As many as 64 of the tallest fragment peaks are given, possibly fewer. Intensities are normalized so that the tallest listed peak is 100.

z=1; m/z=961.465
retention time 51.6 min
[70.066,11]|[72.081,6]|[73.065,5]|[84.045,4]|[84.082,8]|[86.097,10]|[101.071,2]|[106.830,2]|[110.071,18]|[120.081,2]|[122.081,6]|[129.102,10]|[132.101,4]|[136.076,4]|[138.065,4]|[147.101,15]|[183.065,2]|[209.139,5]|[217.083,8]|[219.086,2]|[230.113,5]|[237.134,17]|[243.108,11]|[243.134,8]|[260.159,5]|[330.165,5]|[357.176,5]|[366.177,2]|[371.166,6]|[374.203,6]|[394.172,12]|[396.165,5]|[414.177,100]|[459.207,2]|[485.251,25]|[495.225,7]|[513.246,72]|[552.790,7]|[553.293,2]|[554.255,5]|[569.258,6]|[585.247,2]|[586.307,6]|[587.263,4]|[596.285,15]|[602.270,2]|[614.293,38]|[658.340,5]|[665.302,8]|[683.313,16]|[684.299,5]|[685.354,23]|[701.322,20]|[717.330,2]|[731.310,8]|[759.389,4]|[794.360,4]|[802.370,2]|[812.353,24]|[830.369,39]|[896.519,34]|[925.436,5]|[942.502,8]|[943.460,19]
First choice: FEHVTSEI
ID confidence: firm
PTMs: none | Molecular formula: C43H64N10O15 | Monoisotopic mass: 960.4553 Da | Matched intensity: 64% | Protein match: 26S proteasome non-ATPase regulatory subunit 7 (PSMD7, P51665) | Precursor neutral mass: 960.458 Da | Stretches of unproven order: F1-E2
Peaks accounted for: 72.081 imm. V | 84.045 imm. E-H2O | 86.097 imm. L/I | 110.071 imm. H | 120.081 imm. F | 132.101 y1 | 209.139 internal-HV-CO | 237.134 internal-HV | 243.134 y2-H2O | 366.177 internal-EHV | 414.177 b3 | 485.251 a4 | 513.246 b4 | 596.285 b5-H2O | 614.293 b5 | 683.313 b6-H2O | 685.354 y6 | 701.322 b6 | 802.370 a7 | 812.353 b7-H2O | 830.369 b7 | 943.460 precursor-H2O
Probable second peptide in the scan: SEIEGANQL [z=1] - 217.083 b2 | 260.159 y2 | 330.165 b3 | 374.203 y3 | 459.207 b4 | 587.263 b6

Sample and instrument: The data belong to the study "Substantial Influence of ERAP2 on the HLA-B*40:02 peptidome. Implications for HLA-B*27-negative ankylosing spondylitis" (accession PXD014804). Organism(s): Homo sapiens. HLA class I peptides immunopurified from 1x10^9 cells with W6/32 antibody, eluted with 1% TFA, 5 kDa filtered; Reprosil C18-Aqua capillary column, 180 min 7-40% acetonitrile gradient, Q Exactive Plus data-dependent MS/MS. Sample conditions: strain: HMy2.C1R transfected with HLA-B*40:02; material: B lymphoblastoid cells; extract: HLA class I-bound peptides (W6/32 immunoaffinity, acid elution). No enzymatic digestion preceded the measurement of these peptides. Note that fragmentation was by HCD.